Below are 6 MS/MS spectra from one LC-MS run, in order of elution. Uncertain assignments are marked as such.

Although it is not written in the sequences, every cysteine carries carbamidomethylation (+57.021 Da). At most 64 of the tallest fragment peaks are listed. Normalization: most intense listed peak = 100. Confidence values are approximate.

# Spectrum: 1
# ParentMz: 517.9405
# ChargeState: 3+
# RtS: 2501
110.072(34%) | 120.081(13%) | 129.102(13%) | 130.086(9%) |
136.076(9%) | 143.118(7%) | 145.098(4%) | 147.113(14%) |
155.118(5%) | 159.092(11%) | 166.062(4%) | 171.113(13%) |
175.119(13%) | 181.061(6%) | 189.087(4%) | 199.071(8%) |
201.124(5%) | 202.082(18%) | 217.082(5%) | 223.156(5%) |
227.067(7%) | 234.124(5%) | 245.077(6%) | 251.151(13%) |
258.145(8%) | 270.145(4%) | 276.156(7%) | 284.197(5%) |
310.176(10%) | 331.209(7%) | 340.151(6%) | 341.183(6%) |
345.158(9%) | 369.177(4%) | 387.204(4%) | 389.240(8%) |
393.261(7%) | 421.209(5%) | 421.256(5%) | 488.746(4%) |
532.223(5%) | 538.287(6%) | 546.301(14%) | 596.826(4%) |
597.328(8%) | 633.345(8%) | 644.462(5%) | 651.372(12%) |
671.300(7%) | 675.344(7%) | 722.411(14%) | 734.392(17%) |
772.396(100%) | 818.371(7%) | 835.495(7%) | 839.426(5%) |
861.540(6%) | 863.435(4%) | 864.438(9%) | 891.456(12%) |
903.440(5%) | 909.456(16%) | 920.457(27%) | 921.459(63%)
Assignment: EDLGLLHPEAATQR selected as M+2 - 99%
Precursor neutral mass: 1550.800 Da (M+2 peak)
Stretches of unproven order: E1-D2, G4-L6, A10-Q13
Peaks accounted for:
772.40,y7
110.07,imm. H
909.46,y8
546.30,y5
175.12,y1
597.33,y11++ iso1
227.07,b2-H2O
675.34,y6
340.15,b3-H2O
245.08,b2
217.08,a2
421.26,int. GLLH
284.20,int. LGL
369.18,int. PEAA
387.20,y3-NH3
596.83,y11++

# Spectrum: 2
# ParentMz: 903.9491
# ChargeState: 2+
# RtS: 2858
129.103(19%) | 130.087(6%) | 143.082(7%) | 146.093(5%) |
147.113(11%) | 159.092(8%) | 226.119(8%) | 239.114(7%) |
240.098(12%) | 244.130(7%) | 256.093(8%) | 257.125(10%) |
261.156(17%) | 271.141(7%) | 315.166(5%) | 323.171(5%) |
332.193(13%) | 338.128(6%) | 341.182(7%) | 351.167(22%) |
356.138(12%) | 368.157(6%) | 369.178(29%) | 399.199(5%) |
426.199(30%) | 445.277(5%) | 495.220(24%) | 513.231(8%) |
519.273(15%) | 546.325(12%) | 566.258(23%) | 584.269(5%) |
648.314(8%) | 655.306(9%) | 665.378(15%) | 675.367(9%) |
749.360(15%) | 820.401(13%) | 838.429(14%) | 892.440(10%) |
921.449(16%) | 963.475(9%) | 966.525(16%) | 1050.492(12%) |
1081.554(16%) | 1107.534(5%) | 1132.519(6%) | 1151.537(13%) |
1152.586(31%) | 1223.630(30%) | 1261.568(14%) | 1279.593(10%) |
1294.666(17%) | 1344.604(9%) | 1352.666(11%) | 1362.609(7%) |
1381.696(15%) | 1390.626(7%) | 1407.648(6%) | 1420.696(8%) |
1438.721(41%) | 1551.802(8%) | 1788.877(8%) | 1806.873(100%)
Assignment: AN[-17.0265]SLGSAAADKYETLANK - 70%; or something else - 30%
Precursor neutral mass: 1805.884 Da
Peaks accounted for:
1438.72,y14
1152.59,y10
1223.63,y11
426.20,b5
369.18,b4
495.22,b6-H2O
566.26,b7-H2O
351.17,b4-H2O
129.10,y1-H2O
1294.67,y12
261.16,y2
1081.55,y9
966.53,y8
1381.70,y13
1261.57,b13
838.43,y7
332.19,y3
546.33,y5
147.11,y1
655.31,b8
1344.60,b14-H2O
675.37,y6
1420.70,y14-H2O
256.09,b3
1551.80,y15
513.23,b6
341.18,a4
143.08,int. AA
244.13,y2-NH3
1362.61,b14
1132.52,b12
130.09,y1-NH3
584.27,b7
445.28,y4
315.17,y3-NH3

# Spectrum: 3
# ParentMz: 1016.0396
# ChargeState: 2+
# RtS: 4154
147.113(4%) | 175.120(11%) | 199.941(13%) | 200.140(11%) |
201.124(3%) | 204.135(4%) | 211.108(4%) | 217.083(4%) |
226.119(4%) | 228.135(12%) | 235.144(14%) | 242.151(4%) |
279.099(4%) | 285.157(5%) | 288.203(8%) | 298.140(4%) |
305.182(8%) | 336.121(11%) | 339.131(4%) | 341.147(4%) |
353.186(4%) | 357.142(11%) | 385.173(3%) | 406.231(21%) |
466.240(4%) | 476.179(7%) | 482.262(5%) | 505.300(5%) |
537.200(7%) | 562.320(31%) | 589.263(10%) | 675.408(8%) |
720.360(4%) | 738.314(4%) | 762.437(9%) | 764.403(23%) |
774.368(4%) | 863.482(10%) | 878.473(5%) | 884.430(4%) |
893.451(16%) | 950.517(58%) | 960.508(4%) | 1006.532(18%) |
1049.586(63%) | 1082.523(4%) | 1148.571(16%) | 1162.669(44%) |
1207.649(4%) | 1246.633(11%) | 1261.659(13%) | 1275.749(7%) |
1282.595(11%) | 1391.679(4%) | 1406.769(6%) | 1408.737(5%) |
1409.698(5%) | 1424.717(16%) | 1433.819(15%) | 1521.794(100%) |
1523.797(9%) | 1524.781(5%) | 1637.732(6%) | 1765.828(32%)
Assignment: VYN[+0.9840]GYGTLIVSTSLGVTTGK - 90%
Precursor neutral mass: 2030.065 Da
Stretches of unproven order: V1-Y5, G6-T7
Peaks accounted for:
1049.59,y11
950.52,y10
1162.67,y12
562.32,y6
406.23,y4
1433.82,y15
235.14,a2
336.12,int. YN[+0.9840]G
863.48,y9
762.44,y8
305.18,y3
675.41,y7
1275.75,y13
505.30,y5
738.31,b7-H2O
204.14,y2
147.11,y1

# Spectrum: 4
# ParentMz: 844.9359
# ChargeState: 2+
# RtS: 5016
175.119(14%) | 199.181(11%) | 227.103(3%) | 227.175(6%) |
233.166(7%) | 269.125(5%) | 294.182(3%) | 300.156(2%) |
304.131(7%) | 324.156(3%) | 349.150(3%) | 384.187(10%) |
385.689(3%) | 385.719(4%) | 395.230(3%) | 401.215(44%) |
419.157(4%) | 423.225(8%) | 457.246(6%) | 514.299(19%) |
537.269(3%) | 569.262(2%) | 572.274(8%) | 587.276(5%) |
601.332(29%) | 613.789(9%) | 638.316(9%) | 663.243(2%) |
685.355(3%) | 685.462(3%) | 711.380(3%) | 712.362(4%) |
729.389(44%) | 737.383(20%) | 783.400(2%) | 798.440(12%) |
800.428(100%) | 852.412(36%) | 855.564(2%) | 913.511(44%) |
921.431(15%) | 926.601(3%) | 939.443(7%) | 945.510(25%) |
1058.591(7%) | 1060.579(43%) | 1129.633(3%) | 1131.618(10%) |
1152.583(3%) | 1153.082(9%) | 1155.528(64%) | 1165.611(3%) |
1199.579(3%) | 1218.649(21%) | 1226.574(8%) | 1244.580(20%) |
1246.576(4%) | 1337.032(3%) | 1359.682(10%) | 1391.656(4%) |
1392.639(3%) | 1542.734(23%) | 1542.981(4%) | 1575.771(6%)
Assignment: IGSADDALFLIDYFK selected as M+1 - 90%
Precursor neutral mass: 1687.857 Da (M+1 peak)
Stretches of unproven order: I1-A4, F14-K15
Peaks accounted for:
945.51,y7
798.44,y6
1359.68,y11
572.27,y4
1058.59,y8
457.25,y3
1129.63,y9
294.18,y2
685.36,y5

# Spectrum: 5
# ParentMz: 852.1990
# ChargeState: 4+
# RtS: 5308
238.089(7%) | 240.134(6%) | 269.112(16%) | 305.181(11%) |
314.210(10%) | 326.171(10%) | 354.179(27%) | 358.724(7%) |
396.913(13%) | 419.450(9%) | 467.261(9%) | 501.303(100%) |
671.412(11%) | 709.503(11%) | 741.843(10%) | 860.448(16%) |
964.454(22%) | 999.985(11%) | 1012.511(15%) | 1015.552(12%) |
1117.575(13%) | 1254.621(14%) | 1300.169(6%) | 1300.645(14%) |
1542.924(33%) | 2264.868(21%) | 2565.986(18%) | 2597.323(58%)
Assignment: IDLPAANIPEVLHQIDHDLGLDSEQAVPVSAK selected as M+1 - 55%; or IDLPAAN[+0.9840]IPEVLHQIDHDLGLDSEQAVPVSAK - 5%; or something else - 40%
A deamidated peptide is hard to tell from a heavier isotope of the unmodified one.
Precursor neutral mass: 3404.767 Da (M+1 peak)
Peaks accounted for (first sequence):
501.30,y5
2597.32,y24
354.18,int. PAAN
1015.55,y10
671.41,y7
305.18,y3
314.21,a3
326.17,int. DLP
467.26,int. PAANI
240.13,int. PAA

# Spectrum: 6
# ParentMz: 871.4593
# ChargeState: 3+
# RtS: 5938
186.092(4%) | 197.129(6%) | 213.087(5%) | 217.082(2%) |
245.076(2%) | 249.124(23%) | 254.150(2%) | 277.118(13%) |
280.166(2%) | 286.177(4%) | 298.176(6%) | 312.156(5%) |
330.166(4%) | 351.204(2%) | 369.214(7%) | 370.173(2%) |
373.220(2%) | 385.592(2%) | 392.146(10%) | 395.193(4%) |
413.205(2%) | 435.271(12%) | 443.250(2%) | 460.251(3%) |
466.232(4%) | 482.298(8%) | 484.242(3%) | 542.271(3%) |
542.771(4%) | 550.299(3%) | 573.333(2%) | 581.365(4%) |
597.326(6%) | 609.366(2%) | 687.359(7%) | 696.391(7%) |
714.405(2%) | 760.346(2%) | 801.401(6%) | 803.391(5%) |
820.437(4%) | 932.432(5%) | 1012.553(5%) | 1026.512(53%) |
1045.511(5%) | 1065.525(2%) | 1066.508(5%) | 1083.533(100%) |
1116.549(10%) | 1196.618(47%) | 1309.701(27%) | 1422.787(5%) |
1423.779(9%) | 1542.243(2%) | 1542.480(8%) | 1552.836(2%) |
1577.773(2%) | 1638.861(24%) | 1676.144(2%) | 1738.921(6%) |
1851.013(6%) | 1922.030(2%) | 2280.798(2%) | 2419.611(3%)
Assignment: FEDPVTALVSELLLGPQNHDFLR selected as M+2 - 99%
Precursor neutral mass: 2611.356 Da (M+2 peak)
Stretches of unproven order: F1-E2, P4-A7, L8-V9, S10-E11, P16-Q17, F21-R23
Peaks accounted for:
1083.53,y9
1026.51,y8
1196.62,y10
1309.70,y11
1638.86,y14
249.12,a2
277.12,b2
435.27,y3
392.15,b3
1423.78,y12 iso1
482.30,int. PVTAL
687.36,y5
369.21,int. PVTA
197.13,int. PV
298.18,int. PVT
801.40,y6
1851.01,y16
312.16,int. DPV
1066.51,y9-NH3
213.09,int. DP
1422.79,y12
330.17,int. SEL
286.18,int. TAL
581.37,int. PVTALV
542.77,y9++ iso1
550.30,y4
542.27,y9++
217.08,int. SE
1065.53,y9-H2O
280.17,int. PVT-H2O
443.25,int. SELL
413.21,int. DPVT
760.35,b7
245.08,int. ED

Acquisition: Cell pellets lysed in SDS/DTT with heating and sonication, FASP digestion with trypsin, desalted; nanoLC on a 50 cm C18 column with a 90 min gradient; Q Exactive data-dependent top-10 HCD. The sample: organism: Treponema phagedenis; material: cell pellet. The peptides result from digestion with trypsin. The instrument used was Q Exactive.